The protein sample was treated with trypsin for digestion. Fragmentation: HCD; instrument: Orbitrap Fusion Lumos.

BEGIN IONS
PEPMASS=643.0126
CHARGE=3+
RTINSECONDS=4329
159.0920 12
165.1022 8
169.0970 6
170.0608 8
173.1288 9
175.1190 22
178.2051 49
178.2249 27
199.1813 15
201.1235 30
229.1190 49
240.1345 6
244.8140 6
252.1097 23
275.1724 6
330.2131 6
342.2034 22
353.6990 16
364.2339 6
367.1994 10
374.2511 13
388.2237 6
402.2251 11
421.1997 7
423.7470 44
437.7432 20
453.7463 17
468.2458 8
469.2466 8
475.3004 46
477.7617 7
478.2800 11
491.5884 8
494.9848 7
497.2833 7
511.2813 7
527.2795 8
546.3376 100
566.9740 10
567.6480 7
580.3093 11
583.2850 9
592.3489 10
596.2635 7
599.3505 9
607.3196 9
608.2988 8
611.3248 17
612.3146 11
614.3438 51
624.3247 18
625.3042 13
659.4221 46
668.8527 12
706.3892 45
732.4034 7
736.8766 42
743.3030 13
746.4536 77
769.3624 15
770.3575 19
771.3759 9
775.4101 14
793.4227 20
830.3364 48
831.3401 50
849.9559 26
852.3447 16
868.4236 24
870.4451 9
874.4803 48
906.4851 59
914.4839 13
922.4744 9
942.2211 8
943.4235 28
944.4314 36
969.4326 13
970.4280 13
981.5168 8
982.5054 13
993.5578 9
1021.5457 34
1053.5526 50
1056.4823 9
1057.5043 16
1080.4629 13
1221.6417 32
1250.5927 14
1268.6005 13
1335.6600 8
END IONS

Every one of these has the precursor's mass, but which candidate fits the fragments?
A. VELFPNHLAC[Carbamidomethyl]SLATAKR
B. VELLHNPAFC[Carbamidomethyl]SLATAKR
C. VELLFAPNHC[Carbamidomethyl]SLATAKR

Selected: B, VELLHNPAFC[Carbamidomethyl]SLATAKR. Matched fragment ions of the b and y series: 18 for A, 28 for B and 18 for C.

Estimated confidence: very high, 99%
Fragment matches:
* 169.0970 = int(PA)
* 175.1190 = y1
* 201.1235 = a2
* 229.1190 = b2
* 252.1097 = int(HN)
* 330.2131 = y6++
* 342.2034 = b3
* 353.6990 = b6++
* 364.2339 = int(LLH)
* 374.2511 = y3
* 402.2251 = b7++
* 437.7432 = b8++
* 453.7463 = y8++
* 475.3004 = y4
* 478.2800 = int(LLHN)
* 511.2813 = b9++
* 527.2795 = y9++
* 546.3376 = y5
* 566.9740 = y15+++
* 592.3489 = b5
* 611.3248 = y11++
* 659.4221 = y6
* 706.3892 = b6
* 736.8766 = y13++
* 746.4536 = y7
* 793.4227 = y14++
* 849.9559 = y15++
* 874.4803 = b8
* 906.4851 = y8
* 914.4839 = y16++
* 993.5578 = a9
* 1021.5457 = b9
* 1053.5526 = y9
* 1221.6417 = y11
* 1250.5927 = b11-H2O
* 1268.6005 = b11
Looks chimeric with: YSFKDQVLISC[Carbamidomethyl]DTGYK/3 at m/z 641.98, with y3 367.1994, y4 468.2458, y6 743.3030, y7 830.3364, b7 868.4236, y8 943.4235